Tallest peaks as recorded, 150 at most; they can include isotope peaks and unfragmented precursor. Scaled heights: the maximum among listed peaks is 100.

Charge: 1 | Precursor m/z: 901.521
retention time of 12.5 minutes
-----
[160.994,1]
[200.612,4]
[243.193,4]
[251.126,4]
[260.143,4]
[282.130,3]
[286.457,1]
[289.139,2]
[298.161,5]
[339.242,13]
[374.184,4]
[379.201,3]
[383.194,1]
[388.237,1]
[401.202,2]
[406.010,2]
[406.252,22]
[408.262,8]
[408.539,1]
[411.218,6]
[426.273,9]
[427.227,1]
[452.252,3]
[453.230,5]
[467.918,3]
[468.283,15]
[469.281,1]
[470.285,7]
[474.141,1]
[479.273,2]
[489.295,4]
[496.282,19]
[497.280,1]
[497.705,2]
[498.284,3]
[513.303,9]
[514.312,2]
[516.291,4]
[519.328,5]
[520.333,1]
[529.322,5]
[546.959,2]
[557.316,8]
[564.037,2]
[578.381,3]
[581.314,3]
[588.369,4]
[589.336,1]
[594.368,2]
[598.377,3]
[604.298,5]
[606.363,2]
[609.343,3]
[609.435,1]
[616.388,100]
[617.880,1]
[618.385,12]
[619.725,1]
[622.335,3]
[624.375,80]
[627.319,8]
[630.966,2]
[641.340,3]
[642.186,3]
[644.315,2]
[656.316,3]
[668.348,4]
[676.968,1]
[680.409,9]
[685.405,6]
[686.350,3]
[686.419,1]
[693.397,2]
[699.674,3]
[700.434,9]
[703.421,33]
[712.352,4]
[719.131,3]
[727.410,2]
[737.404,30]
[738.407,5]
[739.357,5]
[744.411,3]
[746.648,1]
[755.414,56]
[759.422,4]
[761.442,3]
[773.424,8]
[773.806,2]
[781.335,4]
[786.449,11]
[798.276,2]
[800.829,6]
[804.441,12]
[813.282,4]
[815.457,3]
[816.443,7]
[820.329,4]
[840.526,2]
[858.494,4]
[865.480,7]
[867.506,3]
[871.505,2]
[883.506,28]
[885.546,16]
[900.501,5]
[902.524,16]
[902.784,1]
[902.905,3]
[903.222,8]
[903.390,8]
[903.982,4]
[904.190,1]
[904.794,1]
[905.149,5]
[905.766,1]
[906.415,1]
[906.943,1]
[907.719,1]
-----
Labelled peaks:
* 260.143 = y2-H2O
* 339.242 = PLK internal
* 383.194 = b4
* 388.237 = y3-H2O
* 406.252 = y3
* 426.273 = SPLK internal
* 468.283 = a5
* 469.281 = a5 13C
* 470.285 = PLKM internal
* 496.282 = b5
* 497.280 = b5 13C
* 519.328 = y4
* 520.333 = y4 13C
* 606.363 = b6-H2O
* 616.388 = y5
* 624.375 = b6
* 685.405 = y6-H2O
* 686.419 = y6-H2O 13C
* 703.421 = y6
* 727.410 = a7
* 737.404 = b7-H2O
* 738.407 = b7-H2O 13C
* 755.414 = b7
* 786.449 = y7-H2O
* 883.506 = precursor-H2O
Match: PTSPLKMK, 0.99
PTMs: none
Protein's organism: Homo sapiens
Neutral mass: 900.514 Da

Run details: Organism of origin: Homo sapiens. The study asks how interferon-alpha changes the HLA class I peptide repertoire presented by pancreatic beta cells, relevant to type 1 diabetes. This dataset holds the validation arm: HLA-I-bound peptides eluted from untreated primary human islet preparations from two non-diabetic donors, each injected twice. Sample details: material: pancreatic islets; clinical group: non-diabetic donor; treatment: none (untreated); extract: HLA class I-bound peptides (W6/32 immunoprecipitation). The peptides were analyzed without enzymatic digestion. Instrument: timsTOF SCP.